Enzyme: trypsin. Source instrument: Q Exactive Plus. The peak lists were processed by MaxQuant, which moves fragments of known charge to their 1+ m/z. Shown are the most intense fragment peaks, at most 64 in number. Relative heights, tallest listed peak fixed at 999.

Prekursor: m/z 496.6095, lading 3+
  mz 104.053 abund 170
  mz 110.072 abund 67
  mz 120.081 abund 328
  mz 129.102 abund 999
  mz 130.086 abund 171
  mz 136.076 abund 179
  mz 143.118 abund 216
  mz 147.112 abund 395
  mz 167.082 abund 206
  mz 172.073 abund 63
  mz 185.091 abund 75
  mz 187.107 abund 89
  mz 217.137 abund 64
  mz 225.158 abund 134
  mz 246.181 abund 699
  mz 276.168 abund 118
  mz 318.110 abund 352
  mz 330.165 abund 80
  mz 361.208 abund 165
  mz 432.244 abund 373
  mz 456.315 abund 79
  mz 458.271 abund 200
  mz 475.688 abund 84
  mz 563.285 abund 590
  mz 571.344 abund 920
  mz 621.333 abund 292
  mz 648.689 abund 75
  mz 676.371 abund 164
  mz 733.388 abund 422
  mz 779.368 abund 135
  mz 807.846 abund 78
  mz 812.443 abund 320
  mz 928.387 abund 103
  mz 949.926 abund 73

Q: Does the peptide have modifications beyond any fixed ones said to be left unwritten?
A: No, nothing to report.

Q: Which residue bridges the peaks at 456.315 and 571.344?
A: The step is 115.029; aspartate (D) has residue mass 115.027 and matches it.

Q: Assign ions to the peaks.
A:
147.112 y1
246.181 y2
361.208 y3
432.244 y4
563.285 y5
676.371 y6
733.388 y7
456.315 b4
571.344 b5
812.443 b8
129.102 y1-H2O
130.086 y1-NH3
225.158 b2-NH3
167.082 int. PS-H2O
185.091 int. PS
318.110 int. MAD
330.165 int. TID
104.053 imm M

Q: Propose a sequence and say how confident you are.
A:
  KITIDPSGLMADVK: almost certain

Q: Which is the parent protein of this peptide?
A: Peptidase family M1 (SAMN05444388_101750, A0A1M5H924), residues 618 to 631; number of other genes with the same peptide: 1.

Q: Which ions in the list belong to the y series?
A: y1, y2, y3, y4, y5, y6 and y7.